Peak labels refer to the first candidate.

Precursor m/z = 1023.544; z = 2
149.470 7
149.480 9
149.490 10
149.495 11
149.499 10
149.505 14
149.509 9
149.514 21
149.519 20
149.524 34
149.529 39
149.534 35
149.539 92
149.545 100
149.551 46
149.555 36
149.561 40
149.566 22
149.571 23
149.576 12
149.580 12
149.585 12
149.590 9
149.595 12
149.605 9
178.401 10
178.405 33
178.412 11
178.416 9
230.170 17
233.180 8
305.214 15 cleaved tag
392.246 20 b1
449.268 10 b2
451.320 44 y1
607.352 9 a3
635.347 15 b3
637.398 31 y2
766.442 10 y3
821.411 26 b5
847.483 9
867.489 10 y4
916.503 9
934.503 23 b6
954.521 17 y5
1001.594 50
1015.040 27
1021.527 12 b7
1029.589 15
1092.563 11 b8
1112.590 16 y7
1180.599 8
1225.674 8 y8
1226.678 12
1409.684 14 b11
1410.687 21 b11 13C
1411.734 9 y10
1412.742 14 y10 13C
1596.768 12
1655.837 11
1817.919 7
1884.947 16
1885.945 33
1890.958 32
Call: (tmtpro)-SGWGELSASTEWK(tmtpro) (prob. 99%)
Modified residues: a TMTpro tag on the N-terminus and a TMTpro tag on K13; Matched intensity: 25%; Bonds covered: 11 of 12; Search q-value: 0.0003

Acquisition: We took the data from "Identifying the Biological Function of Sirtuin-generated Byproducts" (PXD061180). The sample comes from Homo sapiens. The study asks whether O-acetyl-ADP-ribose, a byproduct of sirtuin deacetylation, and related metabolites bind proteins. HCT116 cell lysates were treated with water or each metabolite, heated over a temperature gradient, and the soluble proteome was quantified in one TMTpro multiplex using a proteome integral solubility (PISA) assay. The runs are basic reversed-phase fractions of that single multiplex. Recorded for this sample: strain: HCT116; material: cell lysate; extract: soluble fraction after 48-58 °C heat gradient; multiplexed treatments: water control, O-acetyl-ADP-ribose, ADP-ribose, nicotinamide, NAD, AMP (1 mM each). Digestion of the proteins employed trypsin. Instrument = Orbitrap Fusion Lumos; fragmentation = HCD.